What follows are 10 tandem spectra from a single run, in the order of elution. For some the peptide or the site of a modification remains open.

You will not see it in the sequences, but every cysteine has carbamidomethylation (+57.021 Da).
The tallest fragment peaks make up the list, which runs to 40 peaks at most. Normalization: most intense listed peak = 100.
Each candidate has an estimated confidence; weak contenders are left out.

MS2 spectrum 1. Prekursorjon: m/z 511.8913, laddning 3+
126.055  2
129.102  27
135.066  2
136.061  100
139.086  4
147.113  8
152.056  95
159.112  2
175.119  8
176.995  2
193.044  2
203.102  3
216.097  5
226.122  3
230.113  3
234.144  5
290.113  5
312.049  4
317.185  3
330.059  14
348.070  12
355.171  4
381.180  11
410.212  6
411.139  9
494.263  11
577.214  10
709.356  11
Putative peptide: SRS[+79.9663]PSTESQLM[+15.9949]SK
Confidence: 0.75
Also possible: S[+79.9663]RSPSTESQLM[+15.9949]SK, 0.20
Peaks accounted for (best match): y1-H2O 129.102 | y3 381.180 | y6 709.356 | y4 494.263 | b5-H2O 577.214 | b3 411.139 | y1 147.113 | b4-H3PO4 410.212 | y2 234.144 | y3-CH4SO 317.185

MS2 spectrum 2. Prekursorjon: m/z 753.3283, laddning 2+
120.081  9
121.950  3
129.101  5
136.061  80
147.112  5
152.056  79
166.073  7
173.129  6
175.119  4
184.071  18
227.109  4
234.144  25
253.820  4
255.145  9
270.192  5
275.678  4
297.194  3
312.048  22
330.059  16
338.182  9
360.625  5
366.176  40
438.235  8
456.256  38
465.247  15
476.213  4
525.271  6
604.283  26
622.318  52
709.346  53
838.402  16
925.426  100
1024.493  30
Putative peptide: VTS[+79.9663]GGVSESPSGFSK
Confidence: 0.90
Also possible: VT[+79.9663]SGGVSESPSGFSK, 0.10
PTMs: phosphorylation on S3 | Elemental formula: C60H97N16O27P | Bonds covered: 9 of 14
Peaks accounted for (best match): y9 925.426 | y7 709.346 | y6 622.318 | y10 1024.493 | y13-H3PO4++ 604.283 | y2 234.144 | y8 838.402 | imm F 120.081 | y4 438.235 | a2 173.129 | y5 525.271 | y1 147.112 | y1-H2O 129.101 | internal PSGFS 476.213

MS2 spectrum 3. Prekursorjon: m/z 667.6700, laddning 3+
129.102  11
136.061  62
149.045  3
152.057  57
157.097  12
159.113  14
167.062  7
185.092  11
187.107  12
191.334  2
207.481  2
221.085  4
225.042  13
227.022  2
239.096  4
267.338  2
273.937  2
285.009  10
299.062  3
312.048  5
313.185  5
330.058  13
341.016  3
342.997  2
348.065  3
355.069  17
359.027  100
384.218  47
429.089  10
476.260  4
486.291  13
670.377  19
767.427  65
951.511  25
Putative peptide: VSPSKSPSLS[+79.9663]PSPPSPLEK
Confidence: 0.50
Also possible: VSPSKS[+79.9663]PSLSPSPPSPLEK, 0.20; VSPSKSPS[+79.9663]LSPSPPSPLEK, 0.10; VSPS[+79.9663]KSPSLSPSPPSPLEK, 0.05
Peaks accounted for (best match): y7 767.427 | y7++ 384.218 | y9 951.511 | y6 670.377 | a2 159.113 | y4 486.291 | b2 187.107 | y1-H2O 129.102 | internal PSK 313.185 | y9++ 476.260

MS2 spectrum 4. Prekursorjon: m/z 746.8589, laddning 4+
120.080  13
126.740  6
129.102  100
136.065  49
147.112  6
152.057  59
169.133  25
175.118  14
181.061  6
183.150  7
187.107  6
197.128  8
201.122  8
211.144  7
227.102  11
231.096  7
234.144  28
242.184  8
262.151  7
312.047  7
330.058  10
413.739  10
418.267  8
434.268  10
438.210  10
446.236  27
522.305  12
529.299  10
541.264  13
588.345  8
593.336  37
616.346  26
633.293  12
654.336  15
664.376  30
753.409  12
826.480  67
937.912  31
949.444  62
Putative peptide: unassigned

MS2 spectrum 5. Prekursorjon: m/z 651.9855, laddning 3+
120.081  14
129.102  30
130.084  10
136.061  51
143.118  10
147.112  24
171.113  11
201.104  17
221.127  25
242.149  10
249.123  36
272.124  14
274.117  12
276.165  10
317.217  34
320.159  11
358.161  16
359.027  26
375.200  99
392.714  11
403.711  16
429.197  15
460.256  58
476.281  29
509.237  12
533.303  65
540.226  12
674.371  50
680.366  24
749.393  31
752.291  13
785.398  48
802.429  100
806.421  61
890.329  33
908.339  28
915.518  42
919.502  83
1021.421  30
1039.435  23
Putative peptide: KETS[+79.9663]PESSLIQDEIAVK
Confidence: 0.75
Also possible: KETSPES[+79.9663]SLIQDEIAVK, 0.10
Peaks accounted for (best match): y7 802.429 | y6 674.371 | y7-NH3 785.398 | y8 915.518 | y3 317.217 | y14-H3PO4++ 749.393 | y1-H2O 129.102 | b9-H2O 1021.421 | b8-H2O 908.339 | y1 147.112 | b9 1039.435 | internal DEI 358.161 | internal DEIA 429.197 | b6 752.291 | y7-H2O++ 392.714 | y1-NH3 130.084

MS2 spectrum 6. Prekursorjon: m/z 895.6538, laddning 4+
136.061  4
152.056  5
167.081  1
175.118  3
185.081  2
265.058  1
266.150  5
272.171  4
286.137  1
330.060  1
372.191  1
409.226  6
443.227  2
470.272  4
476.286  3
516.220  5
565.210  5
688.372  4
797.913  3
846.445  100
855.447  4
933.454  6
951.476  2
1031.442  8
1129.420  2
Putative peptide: QFIAAQNLGPASGHGTPASSPSSSSLPS[+79.9663]PMS[+79.9663]PTPR
Confidence: 0.55
Peaks accounted for: y9-H3PO4 1031.442 | y9-H3PO4++ 516.220 | y9++ 565.210 | y2 272.171 | y4 470.272 | y1 175.118 | y9 1129.420 | b4-NH3 443.227 | b3-NH3 372.191

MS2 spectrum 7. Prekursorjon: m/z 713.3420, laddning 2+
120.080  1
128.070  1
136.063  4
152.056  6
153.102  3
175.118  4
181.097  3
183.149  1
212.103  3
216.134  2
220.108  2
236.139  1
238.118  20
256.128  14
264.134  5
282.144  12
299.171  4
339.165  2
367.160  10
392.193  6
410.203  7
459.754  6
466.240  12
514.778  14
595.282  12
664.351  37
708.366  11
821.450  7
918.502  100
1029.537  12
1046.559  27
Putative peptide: T[+79.9663]PTQPLLESGFR
Confidence: 0.98
PTMs: phosphorylation on T1 | Elemental formula: C60H97N16O22P | Bonds covered: 7 of 11
Peaks accounted for: y8 918.502 | parent-H3PO4++ 664.351 | y9 1046.559 | y9-H2O++ 514.778 | y4 466.240 | b3-H3PO4 282.144 | y9-NH3 1029.537 | y5 595.282 | y6 708.366 | y7 821.450 | b4-H3PO4 410.203 | y8++ 459.754 | y1 175.118 | b2-H3PO4 181.097 | imm F 120.080

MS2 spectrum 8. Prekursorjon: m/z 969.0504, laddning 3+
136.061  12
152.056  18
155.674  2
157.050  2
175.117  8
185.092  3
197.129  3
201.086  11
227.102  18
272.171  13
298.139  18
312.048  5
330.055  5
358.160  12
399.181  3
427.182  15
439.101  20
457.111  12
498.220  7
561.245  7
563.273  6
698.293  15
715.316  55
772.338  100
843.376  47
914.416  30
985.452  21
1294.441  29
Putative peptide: no confident match

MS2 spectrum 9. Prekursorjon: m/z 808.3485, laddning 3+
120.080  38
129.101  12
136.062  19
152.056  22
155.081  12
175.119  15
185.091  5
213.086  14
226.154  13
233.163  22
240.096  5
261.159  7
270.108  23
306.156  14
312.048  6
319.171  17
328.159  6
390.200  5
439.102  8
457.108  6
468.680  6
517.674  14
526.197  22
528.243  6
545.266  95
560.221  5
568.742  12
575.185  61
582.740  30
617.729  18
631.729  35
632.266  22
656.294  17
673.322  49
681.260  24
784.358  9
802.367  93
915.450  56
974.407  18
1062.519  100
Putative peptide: DPGMS[+79.9663]QSHNDLVFLEQPEGSR
Confidence: 0.50
Also possible: DPGMSQS[+79.9663]HNDLVFLEQPEGSR, 0.45
Peaks accounted for (best match): y9 1062.519 | y5 545.266 | y7 802.367 | b10++ 575.185 | y8 915.450 | y6 673.322 | imm F 120.080 | b11++ 631.729 | b11-H3PO4++ 582.740 | b12++ 681.260 | b3 270.108 | internal FL-CO 233.163 | b10-H3PO4++ 526.197 | y3 319.171 | y6-NH3 656.294 | y1 175.119 | b2 213.086 | b9++ 517.674 | internal PG 155.081 | y7-H2O 784.358 | internal FL 261.159 | b9-H3PO4++ 468.680 | y6-H2O++ 328.159 | y5-NH3 528.243 | internal FLE 390.200 | a2 185.091

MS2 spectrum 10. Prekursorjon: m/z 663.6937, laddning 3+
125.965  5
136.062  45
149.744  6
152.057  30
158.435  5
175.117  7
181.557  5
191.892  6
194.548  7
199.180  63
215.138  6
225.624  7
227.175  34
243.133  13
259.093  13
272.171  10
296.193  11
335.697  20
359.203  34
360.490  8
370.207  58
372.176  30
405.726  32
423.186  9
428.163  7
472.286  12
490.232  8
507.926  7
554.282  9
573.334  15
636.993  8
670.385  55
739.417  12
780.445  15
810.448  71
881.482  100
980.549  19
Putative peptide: IIIEELSLVAAS[+79.9663]PTLSPR
Confidence: 0.99
PTMs: phosphorylation on S12 | Elemental formula: C86H150N21O30P | Bonds covered: 8 of 17
Peaks accounted for: y9-H3PO4 881.482 | y8-H3PO4 810.448 | a2 199.180 | y7-H3PO4++ 370.207 | y6 670.385 | y3 359.203 | b2 227.175 | y8-H3PO4++ 405.726 | internal IEE 372.176 | y6++ 335.697 | y10-H3PO4 980.549 | b7-H2O 780.445 | y5 573.334 | internal IE 243.133 | internal EE 259.093 | y4 472.286 | y2 272.171 | y9++ 490.232 | y1 175.117 | internal TL 215.138

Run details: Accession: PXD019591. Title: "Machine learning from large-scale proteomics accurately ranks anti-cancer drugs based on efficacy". This one is from Homo sapiens. The sample: material: cancer cell line. Proteolysis: trypsin. The instrument used was Q Exactive Plus.